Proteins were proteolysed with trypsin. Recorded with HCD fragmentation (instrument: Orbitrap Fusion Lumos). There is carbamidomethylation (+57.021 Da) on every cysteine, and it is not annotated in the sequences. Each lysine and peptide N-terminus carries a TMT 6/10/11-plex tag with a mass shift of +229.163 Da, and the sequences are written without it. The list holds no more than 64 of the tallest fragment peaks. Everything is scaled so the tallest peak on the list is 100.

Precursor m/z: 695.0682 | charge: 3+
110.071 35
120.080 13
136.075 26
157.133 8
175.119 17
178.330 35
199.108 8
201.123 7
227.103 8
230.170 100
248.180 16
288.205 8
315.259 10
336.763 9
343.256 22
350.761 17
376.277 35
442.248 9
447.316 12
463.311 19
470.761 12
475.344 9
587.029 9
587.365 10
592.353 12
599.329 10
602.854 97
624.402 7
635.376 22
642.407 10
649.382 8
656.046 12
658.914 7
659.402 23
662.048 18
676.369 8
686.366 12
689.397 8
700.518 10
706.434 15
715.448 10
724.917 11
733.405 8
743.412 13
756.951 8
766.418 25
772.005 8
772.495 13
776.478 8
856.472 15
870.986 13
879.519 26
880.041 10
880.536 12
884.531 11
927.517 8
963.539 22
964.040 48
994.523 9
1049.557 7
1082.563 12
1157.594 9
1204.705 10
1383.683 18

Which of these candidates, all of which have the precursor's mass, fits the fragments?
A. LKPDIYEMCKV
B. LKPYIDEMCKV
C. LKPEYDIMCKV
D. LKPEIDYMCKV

Choose C, LKPEYDIMCKV. Ion matches (b and y): 10 for A, 10 for B, 14 for C and 11 for D.

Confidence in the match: 0.99
Marked peaks:
475.34	y2
635.38	y3
766.42	y4
994.52	y6
1157.59	y7
1383.68	y9
870.99	y10++
343.26	b1
700.52	b2
350.76	b2++
1204.71	b6
602.85	b6++
659.40	b7++
724.92	b8++
315.26	a1
689.40	p-NH3+++
136.08	Imm-Y
230.17	cleaved tag